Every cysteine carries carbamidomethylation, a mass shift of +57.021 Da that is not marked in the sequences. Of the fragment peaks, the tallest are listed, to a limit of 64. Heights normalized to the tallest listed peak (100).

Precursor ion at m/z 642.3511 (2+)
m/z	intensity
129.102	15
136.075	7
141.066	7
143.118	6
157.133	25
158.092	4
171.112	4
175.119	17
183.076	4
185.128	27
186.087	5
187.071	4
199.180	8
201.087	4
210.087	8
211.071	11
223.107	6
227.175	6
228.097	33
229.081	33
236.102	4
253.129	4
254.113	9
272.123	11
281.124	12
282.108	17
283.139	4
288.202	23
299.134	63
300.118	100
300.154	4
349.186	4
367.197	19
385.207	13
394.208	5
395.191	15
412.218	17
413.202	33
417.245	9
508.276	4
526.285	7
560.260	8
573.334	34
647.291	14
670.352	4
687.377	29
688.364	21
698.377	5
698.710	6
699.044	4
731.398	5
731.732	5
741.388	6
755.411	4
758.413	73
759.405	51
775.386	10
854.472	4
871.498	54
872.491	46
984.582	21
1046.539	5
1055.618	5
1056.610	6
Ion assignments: y1 (175.119); y2 (288.202); y3 (417.245); y5 (573.334); y6 (687.377); y7 (758.413); y8 (871.498); y9 (984.582); y10 (1055.618); y1-17 (158.092); y6-17 (670.352); y7-17 (741.388); y8-17 (854.472)
Interpretation: [+43.0058]-ANALLANGVELR
Reliability: good
Alternatives: -
Monoisotopic mass: 1282.6993 Da; Matched intensity: 27%; Cleavages seen: 9 of 11; Protein match: Tumor necrosis factor (TNF, P01375); Species: Homo sapiens

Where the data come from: Derived from Homo sapiens. The study maps TNF-alpha signaling in A549 human lung carcinoma cells using SILAC-based quantitative proteomics: a phosphoproteome time course, ubiquitin remnant (diGly) profiling after 5 and 15 min TNF-alpha, and temporal pull-downs of the FLAG-TNF receptor signaling complex. A further SILAC pull-down compares the complex after SPATA2 knockdown with control siRNA. Each run holds a mix of SILAC-labelled conditions. Conditions of this sample: strain: A549; material: cells; treatment: TNF-alpha; extract: FLAG-TNF receptor complex pull-down, in-gel digestion; method: SILAC labelling; fraction: 8. The digesting enzyme was trypsin. Fragmentation | HCD.